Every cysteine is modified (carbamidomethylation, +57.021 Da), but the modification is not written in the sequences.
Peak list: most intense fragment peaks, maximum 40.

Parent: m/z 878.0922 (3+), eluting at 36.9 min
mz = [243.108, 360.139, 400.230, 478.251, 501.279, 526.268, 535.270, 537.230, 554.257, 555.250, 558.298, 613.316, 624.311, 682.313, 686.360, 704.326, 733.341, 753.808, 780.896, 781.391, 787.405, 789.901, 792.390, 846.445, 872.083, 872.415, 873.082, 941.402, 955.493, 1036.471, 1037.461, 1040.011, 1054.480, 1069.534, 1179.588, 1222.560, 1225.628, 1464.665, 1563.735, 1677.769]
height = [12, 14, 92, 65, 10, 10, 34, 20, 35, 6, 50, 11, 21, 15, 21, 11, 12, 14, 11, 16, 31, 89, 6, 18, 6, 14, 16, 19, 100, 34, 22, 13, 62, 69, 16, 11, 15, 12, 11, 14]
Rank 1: GANPDVQDGSLPAGGAGVNPATQGTPAGR
Confidence: firm, 99%
Modified residues: none | Mass error: -3.4 ppm | Bond coverage: 15 of 28 | Observed mass: 2631.255 Da | Order not shown by the fragments: G1-N3, P4-V6, D8-S10, P12-A13, G14-A16, P20-A21, P26-R29
Explained peaks: y4 at 400.230, y5 at 501.279, y6 at 558.298, y7 at 686.360, y8 at 787.405, y10 at 955.493, y10^2+ at 478.251, y11 at 1069.534, y11^2+ at 535.270, y13 at 1225.628, y13^2+ at 613.316, y18^2+ at 789.901, y19^2+ at 846.445, y23^2+ at 1040.011, b3 at 243.108, b6 at 554.257, b7 at 682.313, b10 at 941.402, b11 at 1054.480, b13 at 1222.560, b17 at 1464.665, b18 at 1563.735, b19 at 1677.769, y11-H2O^2+ at 526.268, y18-H2O^2+ at 780.896, y18-NH3^2+ at 781.391, b6-NH3 at 537.230, b11-H2O at 1036.471, b11-NH3 at 1037.461, p-H2O^3+ at 872.083, p-NH3^3+ at 872.415

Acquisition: The biological source of the sample is Homo sapiens. MS2 fragmentation method: HCD.